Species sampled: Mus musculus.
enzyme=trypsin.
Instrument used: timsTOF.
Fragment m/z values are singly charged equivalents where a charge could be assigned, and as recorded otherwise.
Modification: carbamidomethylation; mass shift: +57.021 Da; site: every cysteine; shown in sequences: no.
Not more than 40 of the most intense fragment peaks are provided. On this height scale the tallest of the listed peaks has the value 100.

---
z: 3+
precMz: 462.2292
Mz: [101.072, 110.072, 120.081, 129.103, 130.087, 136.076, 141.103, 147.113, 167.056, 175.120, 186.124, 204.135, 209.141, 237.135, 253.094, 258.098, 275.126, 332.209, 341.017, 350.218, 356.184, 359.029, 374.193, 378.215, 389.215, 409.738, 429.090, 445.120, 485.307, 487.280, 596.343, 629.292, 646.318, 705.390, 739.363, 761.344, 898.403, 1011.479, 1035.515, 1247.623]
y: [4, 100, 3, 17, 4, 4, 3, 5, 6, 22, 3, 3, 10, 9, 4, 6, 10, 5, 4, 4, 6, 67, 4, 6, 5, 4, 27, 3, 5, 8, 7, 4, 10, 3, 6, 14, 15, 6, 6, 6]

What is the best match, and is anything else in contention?
HHVLHDQEVDR
P(correct): 0.99

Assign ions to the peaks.
101.072 -> immonium Q, 110.072 -> immonium H, 175.120 -> y1, 209.141 -> int. HV-CO, 237.135 -> int. HV, 253.094 -> int. HD, 275.126 -> b2, 350.218 -> int. HVL, 356.184 -> b3-H2O, 374.193 -> b3, 389.215 -> y3, 487.280 -> b4, 629.292 -> y5-NH3, 646.318 -> y5, 739.363 -> b6, 761.344 -> y6, 898.403 -> y7, 1011.479 -> y8, 1247.623 -> y10

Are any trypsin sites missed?
It has none.

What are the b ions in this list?
b2, b3, b4 and b6.

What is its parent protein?
2-oxoglutarate dehydrogenase-like, mitochondrial (Ogdhl, E9Q7L0), residues 693 to 703.

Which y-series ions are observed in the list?
y1, y3, y5, y6, y7, y8 and y10.